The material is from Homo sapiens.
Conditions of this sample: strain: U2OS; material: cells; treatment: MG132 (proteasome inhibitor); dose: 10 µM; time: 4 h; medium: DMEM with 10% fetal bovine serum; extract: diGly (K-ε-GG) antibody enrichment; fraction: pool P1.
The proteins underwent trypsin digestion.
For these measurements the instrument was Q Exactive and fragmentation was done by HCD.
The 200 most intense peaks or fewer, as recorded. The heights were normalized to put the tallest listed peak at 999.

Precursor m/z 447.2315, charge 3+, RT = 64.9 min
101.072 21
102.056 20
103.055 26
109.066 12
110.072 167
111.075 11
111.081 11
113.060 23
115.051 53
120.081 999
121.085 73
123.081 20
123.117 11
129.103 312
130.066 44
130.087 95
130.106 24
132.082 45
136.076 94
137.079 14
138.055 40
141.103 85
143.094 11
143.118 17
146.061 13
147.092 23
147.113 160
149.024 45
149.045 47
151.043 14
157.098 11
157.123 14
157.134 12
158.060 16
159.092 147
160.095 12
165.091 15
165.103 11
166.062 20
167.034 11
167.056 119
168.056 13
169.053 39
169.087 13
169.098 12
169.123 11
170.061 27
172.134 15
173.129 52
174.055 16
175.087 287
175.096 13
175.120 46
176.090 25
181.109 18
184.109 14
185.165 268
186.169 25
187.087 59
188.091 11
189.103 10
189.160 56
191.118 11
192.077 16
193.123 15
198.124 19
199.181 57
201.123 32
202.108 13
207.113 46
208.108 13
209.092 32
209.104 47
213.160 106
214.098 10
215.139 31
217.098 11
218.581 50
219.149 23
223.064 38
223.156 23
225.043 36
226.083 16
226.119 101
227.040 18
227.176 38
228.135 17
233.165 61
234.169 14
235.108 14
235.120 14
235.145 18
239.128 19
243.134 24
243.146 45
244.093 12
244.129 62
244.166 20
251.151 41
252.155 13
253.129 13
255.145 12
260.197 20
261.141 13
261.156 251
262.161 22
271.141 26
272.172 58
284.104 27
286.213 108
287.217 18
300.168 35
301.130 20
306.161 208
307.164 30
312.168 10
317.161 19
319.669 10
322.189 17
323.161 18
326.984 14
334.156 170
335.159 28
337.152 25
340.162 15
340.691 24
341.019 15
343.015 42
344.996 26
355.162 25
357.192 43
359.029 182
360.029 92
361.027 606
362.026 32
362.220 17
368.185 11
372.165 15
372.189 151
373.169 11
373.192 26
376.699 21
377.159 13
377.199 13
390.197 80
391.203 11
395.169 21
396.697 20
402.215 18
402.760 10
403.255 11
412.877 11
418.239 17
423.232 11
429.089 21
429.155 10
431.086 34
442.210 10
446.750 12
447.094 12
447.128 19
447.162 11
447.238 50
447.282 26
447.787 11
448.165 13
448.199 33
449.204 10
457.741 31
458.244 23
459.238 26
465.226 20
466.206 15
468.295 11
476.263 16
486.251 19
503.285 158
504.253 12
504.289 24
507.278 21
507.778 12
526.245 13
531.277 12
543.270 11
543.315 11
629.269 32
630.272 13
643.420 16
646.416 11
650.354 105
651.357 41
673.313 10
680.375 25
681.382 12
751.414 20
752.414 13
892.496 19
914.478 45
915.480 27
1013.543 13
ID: FWNK[GG]FLENK
Match confidence: firm
Runners-up: none found
Modified residues: a diglycine remnant of ubiquitin on K4
Cleavages seen: 7 of 8
Neutral mass: 1338.673 Da
Stretches of unproven order: F1-W2
Labelled peaks:
mz,ion
120.081,imm(F)
129.103,y1-H2O
261.156,y2
306.161,a2
334.156,b2
147.113,y1
503.285,y4
372.189,y3-H2O
159.092,imm(W)
650.354,y5
130.087,y1-NH3
390.197,y3
121.085,imm(F) isotope
244.129,y2-NH3
243.146,y2-H2O
651.357,y5 isotope
307.164,a2 isotope
335.159,b2 isotope
373.192,y3-H2O isotope
504.289,y4 isotope
130.106,y1-H2O isotope
262.161,y2 isotope
102.056,imm(E)
892.496,y6
160.095,imm(W) isotope
391.203,y3 isotope
543.270,WNK[GG] internal
673.313,b4-NH3